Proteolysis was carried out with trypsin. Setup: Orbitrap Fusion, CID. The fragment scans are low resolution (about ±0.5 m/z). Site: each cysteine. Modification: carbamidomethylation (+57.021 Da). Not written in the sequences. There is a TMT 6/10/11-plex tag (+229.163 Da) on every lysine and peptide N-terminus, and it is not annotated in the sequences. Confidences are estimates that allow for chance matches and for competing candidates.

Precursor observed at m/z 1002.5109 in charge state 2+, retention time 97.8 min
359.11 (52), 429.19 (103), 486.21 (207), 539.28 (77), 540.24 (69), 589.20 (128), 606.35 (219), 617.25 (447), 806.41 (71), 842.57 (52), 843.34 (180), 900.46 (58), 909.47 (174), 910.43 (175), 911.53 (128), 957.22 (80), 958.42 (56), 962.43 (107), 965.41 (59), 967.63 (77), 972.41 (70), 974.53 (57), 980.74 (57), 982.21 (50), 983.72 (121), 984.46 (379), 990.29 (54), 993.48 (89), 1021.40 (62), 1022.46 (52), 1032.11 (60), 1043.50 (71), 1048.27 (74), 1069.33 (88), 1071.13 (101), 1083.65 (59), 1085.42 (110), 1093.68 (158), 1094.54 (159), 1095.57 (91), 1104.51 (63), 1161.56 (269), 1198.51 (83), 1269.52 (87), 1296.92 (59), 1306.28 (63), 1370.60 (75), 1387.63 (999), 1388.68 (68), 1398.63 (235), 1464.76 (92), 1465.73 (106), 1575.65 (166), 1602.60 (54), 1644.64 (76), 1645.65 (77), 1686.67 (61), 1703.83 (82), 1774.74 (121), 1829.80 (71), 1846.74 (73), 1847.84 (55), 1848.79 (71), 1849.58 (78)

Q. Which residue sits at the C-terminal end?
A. That is arginine (R).

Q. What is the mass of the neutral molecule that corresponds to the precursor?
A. 2003.007 Da, found by subtracting 1.00728 from the m/z and multiplying the difference by 2.

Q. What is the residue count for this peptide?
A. Residue count: 18.

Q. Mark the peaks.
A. 606.35 -> y5; 806.41 -> y7 +AE; 1104.51 -> y11; 1161.56 -> y12 +G; 1387.63 -> y14 +PE; 1575.65 -> y16 +GM; 1703.83 -> y17 +Q; 429.19 -> b2 +AQ; 486.21 -> b3 +G; 617.25 -> b4 +M; 843.34 -> b6 +PE; 900.46 -> b7 +G; 957.22 -> b8 +G; 1085.42 -> b10 +GA; 1198.51 -> b11 +L; 1269.52 -> b12 +A; 1398.63 -> b13 +E; 1602.60 -> b15 +GF; 1829.80 -> b17 +QV; 972.41 -> y9-H2O; 1686.67 -> y17-NH3; 589.20 -> y5-NH3 or a4; 993.48 -> prec-H2O²⁺; 1388.68 -> y14 isotope

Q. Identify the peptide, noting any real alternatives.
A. AQGMPEGGGALAEGFQVR (near certain, 99%)

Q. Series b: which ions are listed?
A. b2, b3, b4, b6, b7, b8, b10, b11, b12, b13, b15 and b17.

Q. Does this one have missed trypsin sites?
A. Zero.

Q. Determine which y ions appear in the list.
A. y5, y7, y11, y12, y14, y16 and y17.

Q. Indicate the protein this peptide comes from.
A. Mitofusin-2 (MFN2, O95140), residues 317 to 334.